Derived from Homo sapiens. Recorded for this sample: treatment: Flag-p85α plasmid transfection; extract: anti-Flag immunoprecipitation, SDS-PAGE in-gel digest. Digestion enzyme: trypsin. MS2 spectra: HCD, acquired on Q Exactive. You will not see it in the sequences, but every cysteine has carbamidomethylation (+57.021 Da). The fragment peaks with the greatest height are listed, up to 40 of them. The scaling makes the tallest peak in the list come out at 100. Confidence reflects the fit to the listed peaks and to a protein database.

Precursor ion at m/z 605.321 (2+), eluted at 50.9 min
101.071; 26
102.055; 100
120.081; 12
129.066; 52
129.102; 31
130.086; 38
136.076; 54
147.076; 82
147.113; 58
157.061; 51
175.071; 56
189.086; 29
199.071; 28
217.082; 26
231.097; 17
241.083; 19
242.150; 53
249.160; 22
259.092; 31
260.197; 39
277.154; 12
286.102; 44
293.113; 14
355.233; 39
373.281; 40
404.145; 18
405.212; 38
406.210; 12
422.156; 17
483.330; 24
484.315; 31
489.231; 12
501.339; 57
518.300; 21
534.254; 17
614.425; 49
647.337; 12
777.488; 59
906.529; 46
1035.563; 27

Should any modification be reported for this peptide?
No, none.

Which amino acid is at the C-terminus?
Lysine, written K.

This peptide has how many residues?
Length: 10 residues.

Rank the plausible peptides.
SSEEYIQLLK 0.99

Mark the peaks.
immonium Q	101.071
immonium E	102.055
y1-H2O	129.102
y1-NH3	130.086
immonium Y	136.076
a2	147.076
y1	147.113
b2-H2O	157.061
b2	175.071
internal-SE-CO	189.086
internal-SE-H2O	199.071
internal-SE	217.082
internal-EE-CO	231.097
internal-EE-H2O	241.083
internal-IQ	242.150
internal-YI-CO	249.160
internal-EE	259.092
y2	260.197
internal-YI	277.154
b3-H2O	286.102
internal-EY	293.113
internal-IQL	355.233
y3	373.281
internal-EEY-H2O	404.145
internal-YIQ	405.212
internal-EEY	422.156
y4-H2O	483.330
y4-NH3	484.315
y4	501.339
internal-YIQL	518.300
internal-EYIQ	534.254
y5	614.425
y6	777.488
y7	906.529
y8	1035.563

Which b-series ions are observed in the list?
b2.

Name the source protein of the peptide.
Phosphatidylinositol 3-kinase regulatory subunit alpha (PIK3R1, P27986), residues 215 to 224.

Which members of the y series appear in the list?
y1, y2, y3, y4, y5, y6, y7 and y8.

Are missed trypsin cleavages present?
Missed sites: 0.